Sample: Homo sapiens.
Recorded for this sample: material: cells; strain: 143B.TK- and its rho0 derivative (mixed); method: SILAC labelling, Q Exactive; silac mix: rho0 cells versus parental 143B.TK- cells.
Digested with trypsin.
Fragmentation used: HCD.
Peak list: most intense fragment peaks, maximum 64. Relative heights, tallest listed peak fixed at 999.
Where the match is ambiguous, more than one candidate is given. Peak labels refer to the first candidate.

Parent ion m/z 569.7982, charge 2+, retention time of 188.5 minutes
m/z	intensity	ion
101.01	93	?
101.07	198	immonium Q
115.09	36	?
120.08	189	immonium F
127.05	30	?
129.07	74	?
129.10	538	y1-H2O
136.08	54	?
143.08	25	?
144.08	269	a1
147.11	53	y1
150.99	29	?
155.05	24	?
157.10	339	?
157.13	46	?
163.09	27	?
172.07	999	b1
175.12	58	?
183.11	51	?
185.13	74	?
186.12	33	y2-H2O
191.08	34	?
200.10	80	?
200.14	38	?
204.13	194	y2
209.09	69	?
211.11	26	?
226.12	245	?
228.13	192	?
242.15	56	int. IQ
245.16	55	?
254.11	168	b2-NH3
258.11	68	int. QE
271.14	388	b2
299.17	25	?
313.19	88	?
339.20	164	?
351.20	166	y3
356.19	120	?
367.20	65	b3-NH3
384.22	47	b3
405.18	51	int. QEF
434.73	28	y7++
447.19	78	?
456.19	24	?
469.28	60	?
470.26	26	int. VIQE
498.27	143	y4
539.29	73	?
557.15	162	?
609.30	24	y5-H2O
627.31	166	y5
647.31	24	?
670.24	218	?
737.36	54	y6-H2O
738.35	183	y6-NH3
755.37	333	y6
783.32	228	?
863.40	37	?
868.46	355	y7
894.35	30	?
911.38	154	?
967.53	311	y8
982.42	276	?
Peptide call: (+43.01)-QVIQEFFGK (prob. 0.99)
Modifications: carbamylation on the N-terminus | Chemical formula: C53H79N13O15 | Calculated mass: 1137.5819 Da | Matched intensity: 60% | Cleavages seen: 8 of 8 | Source protein: Heat shock 70 kDa protein 13 (HSPA13, P48723) | Residues: 416-424 | Organism: Homo sapiens